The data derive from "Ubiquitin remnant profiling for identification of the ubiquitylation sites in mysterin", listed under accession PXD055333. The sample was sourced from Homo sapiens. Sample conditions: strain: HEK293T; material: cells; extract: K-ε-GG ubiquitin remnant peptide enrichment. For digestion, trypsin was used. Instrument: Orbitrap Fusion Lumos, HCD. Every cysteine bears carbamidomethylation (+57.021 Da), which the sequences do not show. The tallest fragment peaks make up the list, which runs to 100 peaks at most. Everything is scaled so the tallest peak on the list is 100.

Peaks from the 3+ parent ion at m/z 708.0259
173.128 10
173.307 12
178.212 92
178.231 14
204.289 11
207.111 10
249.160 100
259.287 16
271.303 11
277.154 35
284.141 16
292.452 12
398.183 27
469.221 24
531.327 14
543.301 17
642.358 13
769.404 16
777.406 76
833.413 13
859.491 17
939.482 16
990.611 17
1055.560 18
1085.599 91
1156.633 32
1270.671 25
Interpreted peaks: 249.160: a2; 1085.599: y9; 777.406: y13++; 277.154: b2; 1156.633: y10; 398.183: PWN internal; 1270.671: y11; 469.221: PWNA internal; 543.301: y9++; 859.491: y7; 284.141: PW internal; 531.327: y4; 833.413: y14-NH3++; 642.358: y5-NH3
Interpretation: YIYEPWNAPESIQK(gg)AAK
P(correct): 85%
Also possible: YIYEPWNAPESIQKAAK(gg) (5%)
Same sequence; the site is what is uncertain.
Modified residues: a diglycine remnant of ubiquitin on K14
Formula: C98H144N24O29
Theoretical neutral mass: 2121.0531 Da
Error: +1.3 ppm
Intensity explained: 66%
Backbone bonds with an ion: 7 of 16
Protein: Cryptochrome-2 (CRY2, Q49AN0)